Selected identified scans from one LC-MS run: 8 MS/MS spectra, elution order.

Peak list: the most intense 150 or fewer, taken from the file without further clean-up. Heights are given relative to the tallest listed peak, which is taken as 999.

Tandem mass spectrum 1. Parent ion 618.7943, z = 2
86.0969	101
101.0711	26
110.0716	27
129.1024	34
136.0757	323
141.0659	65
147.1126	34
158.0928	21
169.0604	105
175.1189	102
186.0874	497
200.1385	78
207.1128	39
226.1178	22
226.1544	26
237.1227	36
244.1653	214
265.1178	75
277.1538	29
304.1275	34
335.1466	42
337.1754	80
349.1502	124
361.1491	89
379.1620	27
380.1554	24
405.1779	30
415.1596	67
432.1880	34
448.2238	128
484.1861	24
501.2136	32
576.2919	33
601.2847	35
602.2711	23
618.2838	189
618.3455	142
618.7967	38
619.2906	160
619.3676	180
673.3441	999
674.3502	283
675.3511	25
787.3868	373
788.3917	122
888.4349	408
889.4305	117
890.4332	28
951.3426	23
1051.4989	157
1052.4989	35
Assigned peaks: 673.3441 [y5], 186.0874 [b2], 888.4349 [y7], 787.3868 [y6], 136.0757 [imm Y], 674.3502 [y5 isotope], 1051.4989 [y8], 349.1502 [b3], 788.3917 [y6 isotope], 889.4305 [y7 isotope], 169.0604 [b2-NH3], 175.1189 [y1], 86.0969 [imm L/I], 361.1491 [internal-NYT-H2O], 337.1754 [y5 2+], 265.1178 [internal-YT], 335.1466 [y2], 618.7967 [p 2+], 237.1227 [internal-YT-CO], 1052.4989 [y8 isotope], 432.1880 [b4-H2O], 576.2919 [y4], 890.4332 [y7 2nd isotope], 379.1620 [internal-NYT], 101.0711 [imm Q], 675.3511 [y5 2nd isotope], 226.1178 [internal-PQ], 158.0928 [a2]
Putative peptide: ANYTNPQLC(+57.02)R [very high, 99%]
Formula: C51H81N17O17S; Precursor mass error: +1.9 ppm; Bonds covered: 7 of 9; Measured neutral mass: 1235.574 Da

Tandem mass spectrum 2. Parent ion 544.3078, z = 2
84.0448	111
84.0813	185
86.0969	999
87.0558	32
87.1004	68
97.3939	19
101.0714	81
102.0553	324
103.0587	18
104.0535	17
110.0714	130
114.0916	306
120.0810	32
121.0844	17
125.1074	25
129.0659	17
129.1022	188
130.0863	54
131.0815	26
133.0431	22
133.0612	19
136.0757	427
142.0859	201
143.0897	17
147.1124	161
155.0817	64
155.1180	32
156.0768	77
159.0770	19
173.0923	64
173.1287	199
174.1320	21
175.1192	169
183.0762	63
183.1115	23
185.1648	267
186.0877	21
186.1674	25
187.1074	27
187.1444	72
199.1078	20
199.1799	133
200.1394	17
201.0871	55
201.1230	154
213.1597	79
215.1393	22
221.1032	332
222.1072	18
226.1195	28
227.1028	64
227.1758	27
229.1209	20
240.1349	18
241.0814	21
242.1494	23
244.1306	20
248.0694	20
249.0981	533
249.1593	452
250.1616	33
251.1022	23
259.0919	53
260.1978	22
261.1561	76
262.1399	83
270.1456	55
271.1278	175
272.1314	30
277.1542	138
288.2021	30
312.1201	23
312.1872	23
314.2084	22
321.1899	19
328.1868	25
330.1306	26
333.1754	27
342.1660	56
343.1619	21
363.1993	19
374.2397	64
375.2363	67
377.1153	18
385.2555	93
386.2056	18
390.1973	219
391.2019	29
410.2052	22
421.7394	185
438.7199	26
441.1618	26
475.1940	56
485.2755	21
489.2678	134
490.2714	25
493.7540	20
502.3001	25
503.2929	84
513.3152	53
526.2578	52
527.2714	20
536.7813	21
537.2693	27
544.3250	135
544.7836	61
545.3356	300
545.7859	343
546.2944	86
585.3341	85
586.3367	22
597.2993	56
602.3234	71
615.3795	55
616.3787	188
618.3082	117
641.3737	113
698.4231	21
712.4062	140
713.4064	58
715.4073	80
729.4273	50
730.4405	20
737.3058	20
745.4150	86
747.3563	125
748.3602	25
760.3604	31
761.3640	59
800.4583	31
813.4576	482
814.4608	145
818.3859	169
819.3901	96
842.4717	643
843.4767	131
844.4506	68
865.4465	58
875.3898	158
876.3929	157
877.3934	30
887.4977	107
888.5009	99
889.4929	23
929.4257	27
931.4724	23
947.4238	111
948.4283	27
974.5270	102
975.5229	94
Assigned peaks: 86.0969 [imm L/I], 173.1287 [a2], 129.1022 [y1-H2O], 84.0813 [imm K-NH3], 147.1124 [y1], 201.1230 [b2], 712.4062 [y6-NH3], 84.0448 [imm Q-NH3], 887.4977 [y8], 974.5270 [y9], 888.5009 [y8 isotope], 975.5229 [y9 isotope], 101.0714 [imm Q], 261.1561 [y2], 87.1004 [imm L/I isotope], 374.2397 [y3], 713.4064 [y6-NH3 isotope], 270.1456 [b3-H2O], 615.3795 [y5], 130.0863 [y1-NH3], 729.4273 [y6], 87.0558 [imm N], 800.4583 [y7], 502.3001 [y4], 183.1115 [b2-H2O], 485.2755 [y4-NH3], 174.1320 [a2 isotope], 244.1306 [y2-NH3]
Putative peptide: LSSANLQLNK [very high, 99%]
Formula: C46H82N14O16; Precursor mass error: -2.1 ppm; Bonds covered: 9 of 9; Measured neutral mass: 1086.601 Da

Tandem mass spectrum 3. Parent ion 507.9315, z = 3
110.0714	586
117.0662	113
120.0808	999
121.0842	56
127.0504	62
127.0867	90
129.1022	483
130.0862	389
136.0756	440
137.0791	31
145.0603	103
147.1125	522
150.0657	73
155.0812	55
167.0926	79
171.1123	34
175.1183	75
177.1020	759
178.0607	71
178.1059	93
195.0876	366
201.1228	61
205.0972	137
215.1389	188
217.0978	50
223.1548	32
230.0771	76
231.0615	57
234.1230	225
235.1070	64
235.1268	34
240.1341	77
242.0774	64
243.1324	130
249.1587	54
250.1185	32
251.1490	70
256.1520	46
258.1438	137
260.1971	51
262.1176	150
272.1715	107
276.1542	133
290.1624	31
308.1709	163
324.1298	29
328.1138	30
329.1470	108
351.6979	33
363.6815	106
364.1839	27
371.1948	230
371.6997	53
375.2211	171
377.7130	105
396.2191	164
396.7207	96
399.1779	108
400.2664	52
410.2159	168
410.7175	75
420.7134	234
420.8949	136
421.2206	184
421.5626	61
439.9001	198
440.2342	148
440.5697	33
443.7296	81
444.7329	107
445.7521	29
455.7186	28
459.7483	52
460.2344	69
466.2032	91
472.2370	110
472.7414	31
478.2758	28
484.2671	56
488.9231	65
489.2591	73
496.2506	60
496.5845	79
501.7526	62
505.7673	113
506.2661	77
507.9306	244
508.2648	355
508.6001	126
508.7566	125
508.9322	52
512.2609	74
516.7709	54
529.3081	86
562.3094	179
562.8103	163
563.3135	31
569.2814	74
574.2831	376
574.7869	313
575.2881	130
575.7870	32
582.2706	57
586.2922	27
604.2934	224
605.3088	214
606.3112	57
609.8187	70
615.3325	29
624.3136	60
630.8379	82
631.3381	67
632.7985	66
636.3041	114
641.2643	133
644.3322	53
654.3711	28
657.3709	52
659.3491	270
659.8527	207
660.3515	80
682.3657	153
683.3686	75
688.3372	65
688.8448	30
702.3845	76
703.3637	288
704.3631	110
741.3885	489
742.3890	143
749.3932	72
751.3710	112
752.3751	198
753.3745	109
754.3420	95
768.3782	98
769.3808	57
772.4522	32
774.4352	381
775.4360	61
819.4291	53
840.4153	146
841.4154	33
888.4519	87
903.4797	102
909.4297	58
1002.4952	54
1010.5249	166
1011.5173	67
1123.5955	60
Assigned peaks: 120.0808 [imm F], 177.1020 [a2], 110.0714 [imm H], 147.1125 [y1], 129.1022 [y1-H2O], 130.0862 [y1-NH3], 574.2831 [b11 2+], 195.0876 [internal-GH], 508.2648 [p 3+ isotope], 574.7869 [b11 2+ isotope], 703.3637 [y6], 659.3491 [y12 2+], 507.9306 [p 3+], 420.7134 [y7 2+], 234.1230 [a3], 604.2934 [y5], 659.8527 [y12 2+ isotope], 439.9001 [y12 3+], 562.3094 [y10 2+], 375.2211 [y3], 410.2159 [b8 2+], 1010.5249 [y9], 562.8103 [y10 2+ isotope], 308.1709 [internal-GHI], 682.3657 [b7], 262.1176 [b3], 440.2342 [y12 3+ isotope], 840.4153 [y7], 205.0972 [b2], 258.1438 [y2-H2O], 420.8949 [y11 3+], 276.1542 [y2], 575.2881 [b11 2+ 2nd isotope], 508.6001 [p 3+ 2nd isotope], 505.7673 [y9 2+], 472.2370 [y4-H2O], 704.3631 [y6 isotope], 399.1779 [b4], 329.1470 [internal-VND], 178.1059 [a2 isotope], 466.2032 [internal-HVND], 630.8379 [y11 2+], 660.3515 [y12 2+ 2nd isotope], 167.0926 [internal-GH-CO], 506.2661 [y9 2+ isotope], 230.0771 [internal-ND], 410.7175 [b8 2+ isotope], 683.3686 [b7 isotope], 512.2609 [b5], 569.2814 [b6], 489.2591 [y13 3+ isotope], 251.1490 [internal-HI], 631.3381 [y11 2+ isotope], 488.9231 [y13 3+], 688.3372 [b13 2+], 1123.5955 [y10], 484.2671 [a5], 121.0842 [imm F isotope], 516.7709 [b10 2+], 819.4291 [b8], 508.9322 [p 3+ 3rd isotope], 459.7483 [b9 2+], 235.1268 [a3 isotope], 171.1123 [internal-IG], 440.5697 [y12 3+ 2nd isotope], 841.4154 [y7 isotope], 223.1548 [internal-HI-CO], 575.7870 [b11 2+ 3rd isotope], 563.3135 [y10 2+ 2nd isotope], 688.8448 [b13 2+ isotope], 654.3711 [a7]
Putative peptide: GFGHIGIHVNDVEK [very high, 99%]
Formula: C68H104N20O20; Precursor mass error: -0.6 ppm; Bonds covered: 13 of 13; Measured neutral mass: 1520.773 Da

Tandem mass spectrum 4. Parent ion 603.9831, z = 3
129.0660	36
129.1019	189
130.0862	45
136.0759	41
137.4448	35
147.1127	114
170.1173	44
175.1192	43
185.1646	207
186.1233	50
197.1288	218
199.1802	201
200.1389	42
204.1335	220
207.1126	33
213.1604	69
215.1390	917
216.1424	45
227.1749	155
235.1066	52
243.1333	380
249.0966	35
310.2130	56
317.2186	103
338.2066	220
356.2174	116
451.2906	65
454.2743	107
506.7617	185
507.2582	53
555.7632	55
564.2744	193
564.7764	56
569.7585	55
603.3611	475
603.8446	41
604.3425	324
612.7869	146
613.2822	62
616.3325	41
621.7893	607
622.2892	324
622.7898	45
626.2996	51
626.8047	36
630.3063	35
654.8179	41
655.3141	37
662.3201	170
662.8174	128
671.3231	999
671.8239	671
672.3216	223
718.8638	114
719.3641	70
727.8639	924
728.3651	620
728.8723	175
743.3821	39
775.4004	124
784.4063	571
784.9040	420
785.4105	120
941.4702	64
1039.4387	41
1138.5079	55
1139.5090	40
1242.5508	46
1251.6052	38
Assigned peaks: 671.3231 [y12 2+], 727.8639 [y13 2+], 215.1390 [a2], 671.8239 [y12 2+ isotope], 728.3651 [y13 2+ isotope], 621.7893 [y11 2+], 784.4063 [y14 2+], 784.9040 [y14 2+ isotope], 243.1333 [b2], 622.2892 [y11 2+ isotope], 672.3216 [y12 2+ 2nd isotope], 338.2066 [b3-H2O], 204.1335 [y2], 185.1646 [internal-LV-CO], 199.1802 [internal-II-CO], 564.2744 [y10 2+], 129.1019 [y1-H2O], 506.7617 [y9 2+], 728.8723 [y13 2+ 2nd isotope], 662.3201 [y12-H2O 2+], 227.1749 [internal-II], 612.7869 [y11-H2O 2+], 662.8174 [y12-H2O 2+ isotope], 775.4004 [y14-H2O 2+], 785.4105 [y14 2+ 2nd isotope], 356.2174 [b3], 147.1127 [y1], 718.8638 [y13-H2O 2+], 454.2743 [y4], 317.2186 [y3], 719.3641 [y13-H2O 2+ isotope], 213.1604 [internal-LV], 451.2906 [b4-H2O], 941.4702 [y8], 564.7764 [y10 2+ isotope], 555.7632 [y10-NH3 2+], 186.1233 [y2-H2O], 216.1424 [a2 isotope], 130.0862 [y1-NH3], 622.7898 [y11 2+ 2nd isotope]
Putative peptide: EIILVDDASERDHLGK [very high, 99%]
Formula: C77H128N22O28; Precursor mass error: +0.3 ppm; Bonds covered: 11 of 15; Measured neutral mass: 1808.927 Da

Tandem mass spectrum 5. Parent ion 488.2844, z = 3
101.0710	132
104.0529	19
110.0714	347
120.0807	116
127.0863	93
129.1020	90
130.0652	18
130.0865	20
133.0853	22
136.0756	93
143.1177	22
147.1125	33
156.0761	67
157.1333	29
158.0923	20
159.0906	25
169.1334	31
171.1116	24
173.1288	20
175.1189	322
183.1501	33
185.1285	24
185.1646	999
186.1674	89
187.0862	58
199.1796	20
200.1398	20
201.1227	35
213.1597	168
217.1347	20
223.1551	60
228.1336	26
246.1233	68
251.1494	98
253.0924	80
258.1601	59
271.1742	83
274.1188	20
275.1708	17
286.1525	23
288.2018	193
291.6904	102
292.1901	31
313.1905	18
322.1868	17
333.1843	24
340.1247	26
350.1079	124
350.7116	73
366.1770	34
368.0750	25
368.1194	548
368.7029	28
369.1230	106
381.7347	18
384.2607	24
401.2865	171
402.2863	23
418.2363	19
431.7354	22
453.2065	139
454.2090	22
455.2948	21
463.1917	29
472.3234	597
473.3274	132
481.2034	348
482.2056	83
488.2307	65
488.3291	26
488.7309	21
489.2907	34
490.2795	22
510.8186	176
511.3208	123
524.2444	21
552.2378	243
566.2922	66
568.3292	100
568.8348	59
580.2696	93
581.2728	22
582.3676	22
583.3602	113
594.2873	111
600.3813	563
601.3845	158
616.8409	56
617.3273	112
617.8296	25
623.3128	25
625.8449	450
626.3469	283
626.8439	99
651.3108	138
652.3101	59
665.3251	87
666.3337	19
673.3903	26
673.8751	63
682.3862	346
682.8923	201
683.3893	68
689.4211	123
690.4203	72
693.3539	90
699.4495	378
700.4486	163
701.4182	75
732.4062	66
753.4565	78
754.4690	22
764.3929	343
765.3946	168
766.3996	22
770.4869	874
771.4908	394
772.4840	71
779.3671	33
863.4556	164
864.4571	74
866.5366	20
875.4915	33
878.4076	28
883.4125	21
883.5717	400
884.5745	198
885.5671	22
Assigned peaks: 185.1646 [a2], 770.4869 [y7], 472.3234 [y4], 600.3813 [y5], 368.1194 [internal-DDH], 625.8449 [y11 2+], 883.5717 [y8], 771.4908 [y7 isotope], 699.4495 [y6], 481.2034 [internal-IDDH], 110.0714 [imm H], 682.3862 [y12 2+], 764.3929 [b7], 175.1189 [y1], 626.3469 [y11 2+ isotope], 682.8923 [y12 2+ isotope], 884.5745 [y8 isotope], 288.2018 [y2], 510.8186 [y9 2+], 401.2865 [y3], 213.1597 [b2], 765.3946 [b7 isotope], 863.4556 [b8], 700.4486 [y6 isotope], 601.3845 [y5 isotope], 473.3274 [y4 isotope], 101.0710 [imm Q], 511.3208 [y9 2+ isotope], 583.3602 [y5-NH3], 617.3273 [y11-NH3 2+], 369.1230 [internal-DDH isotope], 568.3292 [y10 2+], 626.8439 [y11 2+ 2nd isotope], 251.1494 [internal-HL], 580.2696 [b5], 693.3539 [b6], 186.1674 [a2 isotope], 271.1742 [y2-NH3], 482.2056 [internal-IDDH isotope], 253.0924 [internal-DH], 753.4565 [y7-NH3], 864.4571 [b8 isotope], 683.3893 [y12 2+ 2nd isotope], 673.8751 [y12-NH3 2+], 223.1551 [internal-HL-CO], 568.8348 [y10 2+ isotope], 616.8409 [y11-H2O 2+], 366.1770 [internal-DHL], 157.1333 [internal-LA-CO], 228.1336 [internal-VQ], 617.8296 [y11-NH3 2+ isotope], 171.1116 [internal-AV], 384.2607 [y3-NH3], 185.1285 [internal-LA], 402.2863 [y3 isotope], 143.1177 [internal-AV-CO], 766.3996 [b7 2nd isotope], 581.2728 [b5 isotope], 455.2948 [y4-NH3], 200.1398 [internal-VQ-CO], 158.0923 [y1-NH3], 866.5366 [y8-NH3], 322.1868 [internal-HLA]
Putative peptide: VIDDHLAVQAIIR [very high, 99%]
Formula: C65H111N19O19; Precursor mass error: +0.7 ppm; Bonds covered: 12 of 12; Measured neutral mass: 1461.831 Da

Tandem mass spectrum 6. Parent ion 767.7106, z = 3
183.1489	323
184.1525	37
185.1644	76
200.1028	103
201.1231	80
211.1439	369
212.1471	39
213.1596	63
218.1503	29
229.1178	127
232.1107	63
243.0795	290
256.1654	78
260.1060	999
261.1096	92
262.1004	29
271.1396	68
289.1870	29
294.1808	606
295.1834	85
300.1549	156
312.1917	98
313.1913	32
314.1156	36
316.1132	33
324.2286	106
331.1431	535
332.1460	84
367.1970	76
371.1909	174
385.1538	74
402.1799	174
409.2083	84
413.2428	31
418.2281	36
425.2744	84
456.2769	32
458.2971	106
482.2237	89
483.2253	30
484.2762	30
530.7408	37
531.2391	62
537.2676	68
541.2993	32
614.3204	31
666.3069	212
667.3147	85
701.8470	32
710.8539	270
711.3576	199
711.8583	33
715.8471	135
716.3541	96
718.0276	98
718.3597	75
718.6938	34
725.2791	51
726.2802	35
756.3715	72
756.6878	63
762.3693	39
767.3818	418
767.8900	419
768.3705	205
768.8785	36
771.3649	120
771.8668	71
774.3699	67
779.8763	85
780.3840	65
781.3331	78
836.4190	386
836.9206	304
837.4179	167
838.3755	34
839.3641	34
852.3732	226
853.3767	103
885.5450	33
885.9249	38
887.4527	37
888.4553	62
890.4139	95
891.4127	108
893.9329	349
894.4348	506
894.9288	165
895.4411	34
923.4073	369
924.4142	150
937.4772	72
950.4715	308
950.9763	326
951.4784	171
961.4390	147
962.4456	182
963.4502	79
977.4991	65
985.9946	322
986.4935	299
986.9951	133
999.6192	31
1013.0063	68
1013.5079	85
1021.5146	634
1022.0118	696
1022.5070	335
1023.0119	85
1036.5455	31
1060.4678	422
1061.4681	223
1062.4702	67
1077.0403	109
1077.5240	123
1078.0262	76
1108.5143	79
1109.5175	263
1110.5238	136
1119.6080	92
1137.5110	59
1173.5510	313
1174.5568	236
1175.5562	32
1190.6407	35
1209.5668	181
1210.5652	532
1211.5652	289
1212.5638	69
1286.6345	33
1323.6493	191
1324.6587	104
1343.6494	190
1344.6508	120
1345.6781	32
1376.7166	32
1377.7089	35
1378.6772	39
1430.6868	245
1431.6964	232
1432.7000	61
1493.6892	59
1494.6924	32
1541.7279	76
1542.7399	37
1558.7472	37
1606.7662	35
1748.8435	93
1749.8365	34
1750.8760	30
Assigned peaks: 260.1060 [b2], 1022.0118 [y19 2+ isotope], 1021.5146 [y19 2+], 294.1808 [y2], 331.1431 [b3], 894.4348 [y16 2+ isotope], 1060.4678 [y9], 836.4190 [y15 2+], 923.4073 [y8], 893.9329 [y16 2+], 1022.5070 [y19 2+ 2nd isotope], 950.9763 [y17 2+ isotope], 985.9946 [y18 2+], 1173.5510 [y10], 950.4715 [y17 2+], 836.9206 [y15 2+ isotope], 986.4935 [y18 2+ isotope], 243.0795 [b2-NH3], 1430.6868 [y13], 1174.5568 [y10 isotope], 1431.6964 [y13 isotope], 852.3732 [y7], 1061.4681 [y9 isotope], 666.3069 [y5], 1343.6494 [y12], 371.1909 [internal-AALD], 402.1799 [b4], 951.4784 [y17 2+ 2nd isotope], 837.4179 [y15 2+ 2nd isotope], 894.9288 [y16 2+ 2nd isotope], 300.1549 [internal-ALD], 924.4142 [y8 isotope], 715.8471 [y13 2+], 986.9951 [y18 2+ 2nd isotope], 229.1178 [internal-LD], 1344.6508 [y12 isotope], 771.3649 [y14-NH3 2+], 200.1028 [internal-QA], 853.3767 [y7 isotope], 716.3541 [y13 2+ isotope], 261.1096 [b2 isotope], 1013.5079 [y19-NH3 2+ isotope], 295.1834 [y2 isotope], 667.3147 [y5 isotope], 779.8763 [y14 2+], 1023.0119 [y19 2+ 3rd isotope], 332.1460 [b3 isotope], 409.2083 [y3], 201.1231 [internal-LD-CO], 781.3331 [y6], 256.1654 [internal-AAL], 1541.7279 [y14-NH3], 385.1538 [b4-NH3], 771.8668 [y14-NH3 2+ isotope], 1013.0063 [y19-NH3 2+], 271.1396 [internal-QAA], 537.2676 [y4], 1062.4702 [y9 2nd isotope], 780.3840 [y14 2+ isotope], 232.1107 [a2], 1432.7000 [y13 2nd isotope], 530.7408 [y9 2+], 1558.7472 [y14], 1542.7399 [y14-NH3 isotope], 314.1156 [b3-NH3], 1286.6345 [y11], 316.1132 [internal-ADE], 1175.5562 [y10 2nd isotope]
Putative peptide: MQAALDLQSGILHAADEQDFK [very high, 99%]
Formula: C99H157N27O34S; Precursor mass error: -0.3 ppm; Bonds covered: 18 of 20; Measured neutral mass: 2300.110 Da
Apparently also in the isolation window: LPITFAEDLDEAAK, 2+, precursor 766.90. Ions: 211.1439 [b2], 218.1503 [y2], 289.1870 [y3], 324.2286 [b3], 418.2281 [y4], 425.2744 [b4], 887.4527 [b8], 890.4139 [y8], 1108.5143 [y10], 1209.5668 [y11]

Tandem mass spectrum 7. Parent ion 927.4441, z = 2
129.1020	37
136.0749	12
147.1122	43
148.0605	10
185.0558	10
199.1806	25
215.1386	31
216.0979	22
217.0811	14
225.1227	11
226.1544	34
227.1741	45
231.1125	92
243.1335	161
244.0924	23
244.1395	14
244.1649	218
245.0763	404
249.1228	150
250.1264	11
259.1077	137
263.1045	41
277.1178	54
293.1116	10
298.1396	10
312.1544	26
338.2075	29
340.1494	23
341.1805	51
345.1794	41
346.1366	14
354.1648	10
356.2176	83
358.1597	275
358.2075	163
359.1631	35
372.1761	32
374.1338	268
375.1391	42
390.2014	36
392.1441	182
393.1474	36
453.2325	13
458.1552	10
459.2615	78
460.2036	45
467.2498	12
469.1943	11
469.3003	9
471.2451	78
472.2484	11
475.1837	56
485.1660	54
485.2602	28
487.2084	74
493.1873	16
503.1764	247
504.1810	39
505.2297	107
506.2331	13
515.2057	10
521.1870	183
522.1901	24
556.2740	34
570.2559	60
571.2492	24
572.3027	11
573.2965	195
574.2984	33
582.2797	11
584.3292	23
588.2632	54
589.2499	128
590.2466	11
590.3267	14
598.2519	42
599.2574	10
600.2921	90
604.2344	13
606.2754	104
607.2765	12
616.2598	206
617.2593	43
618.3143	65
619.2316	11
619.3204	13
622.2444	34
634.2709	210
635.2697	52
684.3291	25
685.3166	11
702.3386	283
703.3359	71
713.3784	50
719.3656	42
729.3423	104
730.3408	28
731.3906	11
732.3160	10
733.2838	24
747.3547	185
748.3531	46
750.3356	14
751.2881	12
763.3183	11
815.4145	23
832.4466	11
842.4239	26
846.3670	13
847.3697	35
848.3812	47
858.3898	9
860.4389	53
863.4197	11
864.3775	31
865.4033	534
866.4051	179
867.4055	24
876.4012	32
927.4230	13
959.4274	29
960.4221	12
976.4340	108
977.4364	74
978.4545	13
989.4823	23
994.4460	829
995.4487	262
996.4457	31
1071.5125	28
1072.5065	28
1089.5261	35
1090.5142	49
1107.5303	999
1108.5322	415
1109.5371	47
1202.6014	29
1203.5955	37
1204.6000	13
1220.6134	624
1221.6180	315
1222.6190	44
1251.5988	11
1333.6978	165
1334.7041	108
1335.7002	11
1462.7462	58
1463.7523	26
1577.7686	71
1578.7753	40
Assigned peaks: 1107.5303 [y9], 994.4460 [y8], 1220.6134 [y10], 865.4033 [y7], 1108.5322 [y9 isotope], 245.0763 [internal-DE], 1221.6180 [y10 isotope], 702.3386 [y6], 358.1597 [internal-DEL], 374.1338 [b3-H2O], 995.4487 [y8 isotope], 503.1764 [b4-H2O], 244.1649 [y2], 634.2709 [b5], 616.2598 [b5-H2O], 573.2965 [y5], 747.3547 [b6], 521.1870 [b4], 392.1441 [b3], 866.4051 [y7 isotope], 1333.6978 [y11], 358.2075 [y3], 243.1335 [internal-EL], 249.1228 [a2], 259.1077 [b2-H2O], 1334.7041 [y11 isotope], 976.4340 [y8-H2O], 505.2297 [internal-FDEL], 606.2754 [a5], 729.3423 [b6-H2O], 356.2176 [internal-ELL], 471.2451 [internal-DELL], 977.4364 [y8-H2O isotope], 703.3359 [y6 isotope], 1577.7686 [y13], 1462.7462 [y12], 277.1178 [b2], 860.4389 [b7], 635.2697 [b5 isotope], 341.1805 [y3-NH3], 848.3812 [y7-NH3], 1109.5371 [y9 2nd isotope], 748.3531 [b6 isotope], 227.1741 [internal-LL], 1222.6190 [y10 2nd isotope], 617.2593 [b5-H2O isotope], 147.1122 [y1], 375.1391 [b3-H2O isotope], 263.1045 [internal-FD], 1578.7753 [y13 isotope], 504.1810 [b4-H2O isotope], 129.1020 [y1-H2O], 1203.5955 [y10-NH3], 393.1474 [b3 isotope], 359.1631 [internal-DEL isotope], 1089.5261 [y9-H2O], 226.1544 [y2-H2O], 556.2740 [y5-NH3], 574.2984 [y5 isotope], 215.1386 [internal-EL-CO], 996.4457 [y8 2nd isotope], 1202.6014 [y10-H2O], 338.2075 [internal-ELL-H2O], 730.3408 [b6-H2O isotope], 1463.7523 [y12 isotope], 842.4239 [b7-H2O], 684.3291 [y6-H2O], 199.1806 [internal-LL-CO], 522.1901 [b4 isotope], 867.4055 [y7 2nd isotope], 244.0924 [internal-EN], 989.4823 [b8], 340.1494 [internal-DEL-H2O], 216.0979 [internal-NT], 244.1395 [internal-EL isotope], 217.0811 [internal-DE-CO], 506.2331 [internal-FDEL isotope], 1204.6000 [y10-NH3 isotope], 136.0749 [imm Y], 607.2765 [a5 isotope], 685.3166 [y6-NH3], 225.1227 [internal-EL-H2O], 472.2484 [internal-DELL isotope], 832.4466 [a7], 250.1264 [a2 isotope], 1335.7002 [y11 2nd isotope], 293.1116 [internal-EY], 469.3003 [internal-ELLL]
Putative peptide: EFDELLLEYENTNPK [very high, 99%]
Formula: C83H124N18O30; Precursor mass error: +0.3 ppm; Bonds covered: 12 of 14; Measured neutral mass: 1852.874 Da

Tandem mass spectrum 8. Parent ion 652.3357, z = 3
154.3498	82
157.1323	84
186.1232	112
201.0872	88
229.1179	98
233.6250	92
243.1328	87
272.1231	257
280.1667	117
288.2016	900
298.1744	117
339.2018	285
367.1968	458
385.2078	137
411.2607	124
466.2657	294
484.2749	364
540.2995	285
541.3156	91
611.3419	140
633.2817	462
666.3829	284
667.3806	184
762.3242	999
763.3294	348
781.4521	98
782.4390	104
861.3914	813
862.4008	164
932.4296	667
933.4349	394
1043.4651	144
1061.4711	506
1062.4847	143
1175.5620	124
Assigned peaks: 762.3242 [y6], 288.2016 [y2], 861.3914 [y7], 932.4296 [y8], 1061.4711 [y9], 633.2817 [y5], 367.1968 [b4-H2O], 933.4349 [y8 isotope], 484.2749 [b5], 763.3294 [y6 isotope], 466.2657 [b5-H2O], 540.2995 [internal-PSLLE], 272.1231 [b3], 862.4008 [y7 isotope], 1043.4651 [y9-H2O], 611.3419 [internal-PSLLEA], 385.2078 [b4], 411.2607 [internal-PSLL], 280.1667 [internal-PSL-H2O], 298.1744 [internal-PSL], 229.1179 [internal-VE], 201.0872 [b2], 243.1328 [internal-LE]
Putative peptide: EAALVPSLLEAVEDDDLR [very high, 99%]
Formula: C84H139N21O32; Precursor mass error: -2.2 ppm; Bonds covered: 10 of 17; Measured neutral mass: 1953.985 Da

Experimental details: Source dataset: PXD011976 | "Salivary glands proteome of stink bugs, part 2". The biological source of the sample is Nezara viridula. Salivary gland proteomes of two phytophagous stink bugs, the invasive brown marmorated stink bug and the native southern green stink bug, were characterised by LC-MS/MS to compare salivary protein functions relevant to plant-insect interactions. This part of the dataset holds the southern green stink bug sample. Sample conditions: material: salivary glands; sex and stage: mature female; extract: soluble protein extract, trypsin digest. Proteins were cut into peptides with trypsin. Instrument for these spectra: Q Exactive Plus.